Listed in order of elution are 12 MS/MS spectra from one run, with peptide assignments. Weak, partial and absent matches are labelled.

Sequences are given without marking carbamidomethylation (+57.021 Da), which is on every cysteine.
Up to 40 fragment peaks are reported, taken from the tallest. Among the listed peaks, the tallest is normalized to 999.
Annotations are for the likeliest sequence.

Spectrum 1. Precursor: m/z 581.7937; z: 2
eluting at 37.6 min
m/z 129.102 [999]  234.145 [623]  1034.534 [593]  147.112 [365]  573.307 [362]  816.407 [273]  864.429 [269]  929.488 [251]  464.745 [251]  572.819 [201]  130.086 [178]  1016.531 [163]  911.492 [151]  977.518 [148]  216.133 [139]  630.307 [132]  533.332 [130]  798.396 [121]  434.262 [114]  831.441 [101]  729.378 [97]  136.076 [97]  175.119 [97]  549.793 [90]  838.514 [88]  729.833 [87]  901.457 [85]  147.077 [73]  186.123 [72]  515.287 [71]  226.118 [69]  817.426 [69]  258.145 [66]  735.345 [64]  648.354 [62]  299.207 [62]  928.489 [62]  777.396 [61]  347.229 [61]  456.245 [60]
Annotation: 175.119 -> y1 +R; 515.287 -> y5; 831.441 -> y9; 928.489 -> y10 +P; 464.745 -> y10^2+; 136.076 -> imm. Y
Leading candidate: YAPGATSVSPGR (90%)
Calculated mass: 1161.5778 Da | Protein's organism: Cricetulus griseus | Residues the ladder does not order: Y1-A2, G4-S7, V8-G11
Further peaks fit a co-eluting peptide: KGLSEDVSISK, charge 2, m/z 581.82; its peaks: 147.112 -> y1; 186.123 -> b2; 234.145 -> y2; 299.207 -> b3; 347.229 -> y3; 434.262 -> y4; 533.332 -> y5; 630.307 -> b6; 648.354 -> y6; 729.378 -> b7; 777.396 -> y7; 816.407 -> b8; 864.429 -> y8; 977.518 -> y9; 1016.531 -> b10; 1034.534 -> y10

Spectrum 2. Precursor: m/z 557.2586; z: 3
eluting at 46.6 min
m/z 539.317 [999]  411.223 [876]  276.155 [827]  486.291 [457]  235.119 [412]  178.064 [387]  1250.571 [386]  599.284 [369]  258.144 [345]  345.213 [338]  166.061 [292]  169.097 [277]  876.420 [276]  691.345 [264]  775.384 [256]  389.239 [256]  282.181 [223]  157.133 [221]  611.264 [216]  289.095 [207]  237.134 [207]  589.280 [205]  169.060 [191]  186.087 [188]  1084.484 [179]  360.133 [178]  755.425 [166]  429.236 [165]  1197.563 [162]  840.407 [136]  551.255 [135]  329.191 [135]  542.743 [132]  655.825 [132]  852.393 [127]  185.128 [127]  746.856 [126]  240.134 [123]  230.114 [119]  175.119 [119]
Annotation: 345.213 -> y3 +PTK; 589.280 -> y5 +ED; 775.384 -> y7 +SV; 1250.571 -> y11; 186.087 -> b2 +AN; 169.060 -> b2-NH3; 551.255 -> p-H2O^3+
Leading candidate: ANPHPFACSVEDPTK (90%)
Calculated mass: 1668.7566 Da | Protein's organism: Cricetulus griseus | Residues the ladder does not order: A1-N2, P3-H4, P5-C8, S9-V10, E11-D12, P13-K15

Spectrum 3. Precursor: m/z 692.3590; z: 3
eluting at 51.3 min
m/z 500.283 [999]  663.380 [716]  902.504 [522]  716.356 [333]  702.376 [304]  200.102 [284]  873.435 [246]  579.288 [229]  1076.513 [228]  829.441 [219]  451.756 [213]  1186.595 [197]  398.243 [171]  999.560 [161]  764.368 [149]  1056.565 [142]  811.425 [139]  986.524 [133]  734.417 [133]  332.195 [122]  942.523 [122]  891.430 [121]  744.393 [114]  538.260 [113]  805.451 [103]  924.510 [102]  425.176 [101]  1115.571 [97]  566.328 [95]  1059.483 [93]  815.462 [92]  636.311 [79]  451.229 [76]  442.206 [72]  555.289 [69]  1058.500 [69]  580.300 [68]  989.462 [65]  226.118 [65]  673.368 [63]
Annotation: 398.243 -> y4; 566.328 -> y6 +PA; 663.380 -> y7 +P; 332.195 -> y7^2+; 734.417 -> y8 +A; 805.451 -> y9 +A; 902.504 -> y10 +P; 451.756 -> y10^2+; 999.560 -> y11 +P; 500.283 -> y11^2+; 636.311 -> b7; 764.368 -> b8 +Q; 989.462 -> b11 +PGA; 1076.513 -> b12 +S; 1058.500 -> b12-H2O; 1059.483 -> b12-NH3; 226.118 -> int(PQ); 451.229 -> int(PPQQ); 579.288 -> int(PPQQQ)
Leading candidate: GGAPPQQQPGASPPAAPPAPGPK (90%)
Calculated mass: 2074.0596 Da | Residues the ladder does not order: G1-Q7, P9-A11, P18-A19, P20-K23
Further peaks fit a co-eluting peptide: AQAELEAQELQR, charge 2, m/z 693.35; its peaks: 200.102 -> b2; 744.393 -> y6; 873.435 -> y7; 986.524 -> y8; 1115.571 -> y9; 1186.595 -> y10

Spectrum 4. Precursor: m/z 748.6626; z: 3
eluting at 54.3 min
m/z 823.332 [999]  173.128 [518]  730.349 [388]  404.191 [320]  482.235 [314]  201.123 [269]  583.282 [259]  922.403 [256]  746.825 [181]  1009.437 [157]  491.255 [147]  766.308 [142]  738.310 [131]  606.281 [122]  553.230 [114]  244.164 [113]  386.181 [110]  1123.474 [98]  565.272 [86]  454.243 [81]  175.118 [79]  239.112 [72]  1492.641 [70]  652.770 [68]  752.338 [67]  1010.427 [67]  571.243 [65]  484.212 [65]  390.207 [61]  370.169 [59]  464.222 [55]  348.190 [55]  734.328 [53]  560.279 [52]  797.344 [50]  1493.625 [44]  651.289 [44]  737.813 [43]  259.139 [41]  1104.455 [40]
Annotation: 175.118 -> y1 +R; 390.207 -> y3 +SQ; 491.255 -> y4 +T; 606.281 -> y5 +D; 766.308 -> y6 +C; 823.332 -> y7 +G; 922.403 -> y8 +V; 1009.437 -> y9 +S; 1123.474 -> y10 +N; 1492.641 -> y14; 746.825 -> y14^2+; 797.344 -> y15^2+ +T; 201.123 -> b2 +TV; 348.190 -> b3 +F; 651.289 -> b6 +SSE; 752.338 -> b7 +T; 553.230 -> y10-H2O^2+; 737.813 -> y14-H2O^2+; 738.310 -> y14-NH3^2+; 734.328 -> b7-H2O; 173.128 -> a2; 370.169 -> int(PSGQ); 484.212 -> int(PSGQN); 571.243 -> int(PSGQNS)
Leading candidate: TVFSSETPSGQNSVGCDTSQR (99%)
Calculated mass: 2242.9761 Da | Protein's organism: Cricetulus griseus | Residues the ladder does not order: T1-V2, S4-E6, P8-Q11, S19-Q20

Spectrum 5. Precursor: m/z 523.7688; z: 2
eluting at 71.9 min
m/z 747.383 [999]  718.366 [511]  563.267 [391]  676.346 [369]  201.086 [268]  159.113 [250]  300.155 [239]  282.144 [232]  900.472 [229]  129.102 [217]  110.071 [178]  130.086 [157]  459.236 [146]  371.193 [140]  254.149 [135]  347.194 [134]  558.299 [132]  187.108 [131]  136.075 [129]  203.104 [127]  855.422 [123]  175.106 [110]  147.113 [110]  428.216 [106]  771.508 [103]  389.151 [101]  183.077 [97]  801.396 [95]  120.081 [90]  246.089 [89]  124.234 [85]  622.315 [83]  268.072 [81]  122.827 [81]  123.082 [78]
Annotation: 147.113 -> y1 +K; 347.194 -> y3 +AE; 563.267 -> y5 +SE; 676.346 -> y6 +L; 747.383 -> y7 +A; 201.086 -> b2 +[+42.0106]-AS; 300.155 -> b3 +V; 371.193 -> b4 +A; 129.102 -> y1-H2O; 130.086 -> y1-NH3; 183.077 -> b2-H2O; 282.144 -> b3-H2O; 159.113 -> int(SV-CO); 187.108 -> int(SV)
Leading candidate: [+42.0106]-ASVALSEAEK (99%)
Calculated mass: 1045.5292 Da | Protein's organism: Cricetulus griseus | Residues the ladder does not order: A1-S2, S6-E7, A8-E9

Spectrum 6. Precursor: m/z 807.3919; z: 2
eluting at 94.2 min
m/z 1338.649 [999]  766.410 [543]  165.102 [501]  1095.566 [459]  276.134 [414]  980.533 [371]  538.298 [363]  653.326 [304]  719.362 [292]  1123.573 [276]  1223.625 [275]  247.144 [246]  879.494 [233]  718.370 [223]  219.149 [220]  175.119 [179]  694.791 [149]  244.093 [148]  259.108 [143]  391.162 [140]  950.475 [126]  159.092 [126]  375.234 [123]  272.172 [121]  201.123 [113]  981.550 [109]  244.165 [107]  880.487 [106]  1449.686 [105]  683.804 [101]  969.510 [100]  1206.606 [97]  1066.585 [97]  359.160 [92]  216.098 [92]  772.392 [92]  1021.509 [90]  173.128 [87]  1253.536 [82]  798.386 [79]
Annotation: 175.119 -> y1 +R; 375.234 -> y3 +SL; 538.298 -> y4 +Y; 653.326 -> y5 +D; 766.410 -> y6 +L; 879.494 -> y7 +I; 980.533 -> y8 +T; 1095.566 -> y9 +D; 1223.625 -> y10 +Q; 1338.649 -> y11 +D; 276.134 -> b2 +FQ; 391.162 -> b3 +D; 1206.606 -> y10-NH3; 1449.686 -> y12-NH3; 259.108 -> b2-NH3; 798.386 -> p-H2O^2+; 173.128 -> int(SL-CO); 201.123 -> int(SL); 216.098 -> int(QD-CO); 244.093 -> int(QD)
Leading candidate: FQDQDTILDYSLR (99%)
Calculated mass: 1612.7733 Da | Residues the ladder does not order: F1-Q2, S11-L12

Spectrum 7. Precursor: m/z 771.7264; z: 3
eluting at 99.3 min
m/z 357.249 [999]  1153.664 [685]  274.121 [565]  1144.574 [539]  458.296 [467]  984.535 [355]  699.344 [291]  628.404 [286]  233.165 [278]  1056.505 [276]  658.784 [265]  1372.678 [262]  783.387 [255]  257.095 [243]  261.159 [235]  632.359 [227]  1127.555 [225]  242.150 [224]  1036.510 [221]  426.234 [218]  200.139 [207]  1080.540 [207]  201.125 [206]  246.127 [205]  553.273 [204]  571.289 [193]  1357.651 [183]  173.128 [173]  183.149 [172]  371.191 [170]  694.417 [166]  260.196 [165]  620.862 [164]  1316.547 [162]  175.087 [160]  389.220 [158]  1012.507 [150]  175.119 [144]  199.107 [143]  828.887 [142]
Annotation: 260.196 -> y2 +LK; 357.249 -> y3 +P; 458.296 -> y4 +T; 628.404 -> y6 +GL; 1144.574 -> y10; 1372.678 -> y12 +DI; 274.121 -> b2 +LC; 571.289 -> b5 +PTV; 699.344 -> b6 +Q; 1056.505 -> b9 +LED; 1127.555 -> y10-NH3; 553.273 -> b5-H2O; 246.127 -> a2; 173.128 -> int(TV-CO); 199.107 -> int(PT); 201.125 -> int(TV); 242.150 -> int(QL); 371.191 -> int(QLE); 426.234 -> int(PTVQ)
Leading candidate: LCPTVQLEDICNNQGLTPLK (90%)
Calculated mass: 2312.1505 Da | Residues the ladder does not order: L1-C2, P3-V5, L7-E8, C11-Q14, G15-L16, L19-K20

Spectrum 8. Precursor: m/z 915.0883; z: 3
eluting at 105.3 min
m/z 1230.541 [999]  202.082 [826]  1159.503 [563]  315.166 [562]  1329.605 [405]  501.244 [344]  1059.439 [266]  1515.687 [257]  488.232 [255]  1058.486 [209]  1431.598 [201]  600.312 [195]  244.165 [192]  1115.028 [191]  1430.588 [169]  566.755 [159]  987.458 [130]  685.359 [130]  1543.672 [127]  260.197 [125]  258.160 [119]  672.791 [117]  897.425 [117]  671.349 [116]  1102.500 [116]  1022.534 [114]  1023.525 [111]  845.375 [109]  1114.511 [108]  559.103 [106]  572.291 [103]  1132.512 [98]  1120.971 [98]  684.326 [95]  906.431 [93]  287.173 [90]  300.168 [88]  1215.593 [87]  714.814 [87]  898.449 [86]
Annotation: 244.165 -> y2 +PK; 684.326 -> y6; 1430.588 -> y12; 1543.672 -> y13 +I; 1114.511 -> y19^2+; 202.082 -> b2 +NS; 1431.598 -> y12 13C
Leading candidate: NSNSLLTLDELIDQDDCISHSEPK (90%)
Calculated mass: 2742.2654 Da | Residues the ladder does not order: N1-S2, N3-L5, L6-L11, D13-I18, S19-E22, P23-K24
Further peaks fit a co-eluting peptide: SNIWVAGDAACFYDIK, charge 2, m/z 915.43; its peaks: 260.197 -> y2; 315.166 -> b3; 501.244 -> b4; 600.312 -> b5; 671.349 -> b6; 685.359 -> y5; 987.458 -> y8; 1159.503 -> y10; 1230.541 -> y11; 1329.605 -> y12; 1515.687 -> y13

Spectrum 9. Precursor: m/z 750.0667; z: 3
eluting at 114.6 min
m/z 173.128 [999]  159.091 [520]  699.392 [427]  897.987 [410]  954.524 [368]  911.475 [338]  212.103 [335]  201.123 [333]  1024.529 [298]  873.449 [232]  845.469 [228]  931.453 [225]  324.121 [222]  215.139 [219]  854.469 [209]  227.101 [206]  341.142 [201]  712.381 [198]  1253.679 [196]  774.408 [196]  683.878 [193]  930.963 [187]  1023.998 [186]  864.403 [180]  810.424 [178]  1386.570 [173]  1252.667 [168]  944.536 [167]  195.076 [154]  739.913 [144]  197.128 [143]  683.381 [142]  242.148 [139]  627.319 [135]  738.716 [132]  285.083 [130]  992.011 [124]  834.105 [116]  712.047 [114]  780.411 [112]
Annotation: 774.408 -> y8; 911.475 -> y9 +H; 1252.667 -> y12 +DII; 683.381 -> y13^2+ +I; 739.913 -> y14^2+ +L; 854.469 -> y16^2+ +TQ; 897.987 -> y17^2+ +S; 954.524 -> y18^2+ +L; 212.103 -> b2 +NP; 341.142 -> b3 +E; 845.469 -> y16-H2O^2+; 195.076 -> b2-NH3; 324.121 -> b3-NH3; 683.878 -> y13^2+ 13C; 1253.679 -> y12 13C
Leading candidate: NPELSTQLIDIIHTAAAQANK (90%)
Calculated mass: 2247.1859 Da | Residues the ladder does not order: N1-P2, T6-Q7, D10-I12, T14-K21

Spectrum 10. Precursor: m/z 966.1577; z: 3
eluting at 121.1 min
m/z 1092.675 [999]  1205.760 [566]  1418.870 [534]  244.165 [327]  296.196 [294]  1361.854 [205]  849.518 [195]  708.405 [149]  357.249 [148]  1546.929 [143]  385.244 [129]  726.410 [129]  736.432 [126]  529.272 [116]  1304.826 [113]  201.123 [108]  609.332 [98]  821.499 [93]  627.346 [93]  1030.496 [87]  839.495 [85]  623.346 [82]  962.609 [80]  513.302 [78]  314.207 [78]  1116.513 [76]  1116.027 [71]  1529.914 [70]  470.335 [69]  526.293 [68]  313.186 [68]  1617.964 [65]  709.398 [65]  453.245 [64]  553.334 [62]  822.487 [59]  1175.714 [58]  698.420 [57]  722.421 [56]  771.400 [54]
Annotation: 529.272 -> y4; 771.400 -> y6 +EL; 1030.496 -> y8 +MQ; 1116.027 -> y18^2+; 553.334 -> b6
Leading candidate: LPASALLGEENKGFYYLMQELPQER (60%)
Further peaks fit a co-eluting peptide: VTIAQGGVLPNIQAVLLPK, charge 2, m/z 966.08; its peaks: 201.123 -> b2; 244.165 -> y2; 314.207 -> b3; 357.249 -> y3; 385.244 -> b4; 470.335 -> y4; 513.302 -> b5; 627.346 -> b7; 726.410 -> b8; 839.495 -> b9; 1092.675 -> y10; 1205.760 -> y11; 1304.826 -> y12; 1361.854 -> y13; 1418.870 -> y14; 1546.929 -> y15; 1617.964 -> y16

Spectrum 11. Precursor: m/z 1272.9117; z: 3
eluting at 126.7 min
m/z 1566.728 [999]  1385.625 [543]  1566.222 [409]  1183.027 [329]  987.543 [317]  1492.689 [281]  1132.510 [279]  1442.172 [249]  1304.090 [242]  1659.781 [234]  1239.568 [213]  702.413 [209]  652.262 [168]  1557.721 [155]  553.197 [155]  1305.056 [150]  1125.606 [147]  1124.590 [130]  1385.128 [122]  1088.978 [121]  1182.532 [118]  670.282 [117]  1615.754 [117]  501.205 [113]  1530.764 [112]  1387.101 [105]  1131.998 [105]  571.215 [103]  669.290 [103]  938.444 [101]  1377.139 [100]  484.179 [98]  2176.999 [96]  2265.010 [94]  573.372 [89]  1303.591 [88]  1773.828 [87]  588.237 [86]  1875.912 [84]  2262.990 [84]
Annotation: 573.372 -> y5; 702.413 -> y6 +E; 987.543 -> y9 +GLD; 1124.590 -> y10 +H; 1773.828 -> y15; 2262.990 -> y20; 1131.998 -> y20^2+; 1182.532 -> y21^2+ +T; 1303.591 -> y23^2+ +EL; 1385.128 -> y24^2+ +Y; 501.205 -> b5; 588.237 -> b6 +S; 484.179 -> b5-NH3; 571.215 -> b6-NH3; 669.290 -> b7-H2O; 670.282 -> b7-NH3; 1132.510 -> y20^2+ 13C; 1304.090 -> y23^2+ 13C
Leading candidate: SGQNNSVFTLYELTSGEDTEDEEFHGLDEATLLR (90%)
Calculated mass: 3815.7286 Da | Residues the ladder does not order: S1-N5, V7-L10, E12-L13, S15-T19, E20-F24, G26-D28, A30-R34

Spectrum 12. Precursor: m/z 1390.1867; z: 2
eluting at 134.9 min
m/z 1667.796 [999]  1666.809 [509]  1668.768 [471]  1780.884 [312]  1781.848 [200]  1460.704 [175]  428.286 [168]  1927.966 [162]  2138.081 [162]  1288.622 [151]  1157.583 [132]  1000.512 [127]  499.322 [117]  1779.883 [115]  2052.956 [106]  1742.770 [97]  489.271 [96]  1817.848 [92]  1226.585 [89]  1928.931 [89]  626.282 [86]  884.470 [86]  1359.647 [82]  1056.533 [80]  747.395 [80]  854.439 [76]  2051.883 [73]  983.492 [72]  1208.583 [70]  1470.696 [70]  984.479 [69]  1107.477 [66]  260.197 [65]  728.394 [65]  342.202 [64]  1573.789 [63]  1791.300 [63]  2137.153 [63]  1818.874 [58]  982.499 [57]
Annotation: 260.197 -> y2 +LK; 747.395 -> y6; 1226.585 -> y10; 1470.696 -> y12 +ED; 1666.809 -> y14 +PV; 1779.883 -> y15 +L; 1000.512 -> b9; 1208.583 -> y10-H2O; 626.282 -> b6-NH3; 982.499 -> b9-H2O; 983.492 -> b9-NH3
Leading candidate: ATLQDNPLFLPVEDTSYQWVDSLK (90%)
Calculated mass: 2778.3752 Da | Residues the ladder does not order: A1-F9, P11-V12, E13-D14, T15-Q18, W19-S22, L23-K24
Further peaks fit a co-eluting peptide: IVEFLQSFDEITAMTGDGVNDAPALK, charge 2, m/z 1391.18; its peaks: 342.202 -> b3; 428.286 -> y4; 489.271 -> b4; 499.322 -> y5; 728.394 -> y7; 1056.533 -> y11; 1157.583 -> y12; 1288.622 -> y13; 1460.704 -> y15; 1573.789 -> y16

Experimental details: The sample derives from Cricetulus griseus. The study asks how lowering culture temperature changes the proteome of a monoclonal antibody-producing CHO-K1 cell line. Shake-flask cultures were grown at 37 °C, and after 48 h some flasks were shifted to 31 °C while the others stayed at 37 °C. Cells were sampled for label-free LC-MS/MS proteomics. Experimental condition: strain: CHO-K1 (monoclonal antibody producing); material: cells; medium: SFM-II; treatment: temperature shift to 31 °C. The peptides result from digestion with trypsin. Acquisition: HCD on Orbitrap Eclipse.